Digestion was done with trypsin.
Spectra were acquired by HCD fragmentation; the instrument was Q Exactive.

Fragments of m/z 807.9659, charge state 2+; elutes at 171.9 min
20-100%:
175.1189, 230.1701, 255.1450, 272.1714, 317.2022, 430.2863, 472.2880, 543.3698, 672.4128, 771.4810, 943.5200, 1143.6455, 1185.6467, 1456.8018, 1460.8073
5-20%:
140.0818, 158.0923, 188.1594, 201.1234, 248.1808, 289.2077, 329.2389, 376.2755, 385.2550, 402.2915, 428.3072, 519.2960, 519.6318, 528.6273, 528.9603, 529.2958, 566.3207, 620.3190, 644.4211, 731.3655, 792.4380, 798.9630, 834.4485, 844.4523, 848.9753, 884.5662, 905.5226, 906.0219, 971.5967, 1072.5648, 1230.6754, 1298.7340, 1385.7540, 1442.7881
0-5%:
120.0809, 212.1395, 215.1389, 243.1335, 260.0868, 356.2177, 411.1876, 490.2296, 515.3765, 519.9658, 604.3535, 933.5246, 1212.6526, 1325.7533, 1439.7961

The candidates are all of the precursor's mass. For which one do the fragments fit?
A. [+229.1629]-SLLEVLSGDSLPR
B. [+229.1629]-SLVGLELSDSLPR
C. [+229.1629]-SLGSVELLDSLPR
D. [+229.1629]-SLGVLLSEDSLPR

A, sequence [+229.1629]-SLLEVLSGDSLPR. Looking at matched b and y ions, we get 19 for A, 10 for B, 10 for C and 10 for D.

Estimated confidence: near certain
Identified fragments: 472.2880 y4, 672.4128 b4, 230.1701 intact tag, 255.1450 y2-NH3, 771.4810 b5, 430.2863 b2, 317.2022 b1, 1143.6455 b9, 543.3698 b3, 943.5200 y9, 272.1714 y2, 1185.6467 y11, 175.1189 y1, 884.5662 b6, 1072.5648 y10, 402.2915 a2, 844.4523 y8, 1298.7340 y12, 289.2077 a1, 731.3655 y7, 798.9630 prec-H2O^2+, 1230.6754 b10, 644.4211 a4, 971.5967 b7, 158.0923 y1-NH3, 201.1234 internal LS, 385.2550 y3, 515.3765 a3, 215.1389 internal LE-CO, 243.1335 internal LE, 260.0868 internal SGD, 1325.7533 b11-H2O, 356.2177 internal LLE